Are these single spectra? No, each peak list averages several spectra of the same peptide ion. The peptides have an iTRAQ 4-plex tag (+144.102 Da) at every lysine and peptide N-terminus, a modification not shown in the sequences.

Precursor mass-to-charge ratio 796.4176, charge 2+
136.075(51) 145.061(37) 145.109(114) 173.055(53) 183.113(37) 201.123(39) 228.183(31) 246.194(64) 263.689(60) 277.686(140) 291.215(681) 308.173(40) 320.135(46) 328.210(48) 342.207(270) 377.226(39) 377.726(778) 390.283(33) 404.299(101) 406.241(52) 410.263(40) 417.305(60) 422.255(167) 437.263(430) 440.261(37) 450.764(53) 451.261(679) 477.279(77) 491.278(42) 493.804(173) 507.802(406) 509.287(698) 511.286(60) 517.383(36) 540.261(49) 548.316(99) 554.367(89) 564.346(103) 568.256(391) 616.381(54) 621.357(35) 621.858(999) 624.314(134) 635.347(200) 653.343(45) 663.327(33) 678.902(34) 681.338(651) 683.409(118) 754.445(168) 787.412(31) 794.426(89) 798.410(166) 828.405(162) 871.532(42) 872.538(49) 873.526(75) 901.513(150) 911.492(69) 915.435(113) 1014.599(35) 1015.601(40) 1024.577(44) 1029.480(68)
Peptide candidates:
#1 YMELLYSAADK (firm, 99%)
Mods: only the fixed ones
Matched intensity: 29%
Bond coverage: 9 of 10
Ions assigned:
- 136.075: Imm-Y
- 145.109: intact tag
- 291.215: y(1)+
- 308.173: b(1)+
- 406.241: y(2)+
- 477.279: y(3)+
- 540.261: a(3)+
- 548.316: y(4)+
- 568.256: b(3)+
- 635.347: y(5)+
- 653.343: a(4)+
- 663.327: b(4)-H2O+
- 681.338: b(4)+
- 787.412: precursor-H2O++
- 794.426: b(5)+
- 798.410: y(6)+
- 911.492: y(7)+
- 1024.577: y(8)+

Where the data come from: Taxon: Plasmodium falciparum. The fragmentation method was HCD.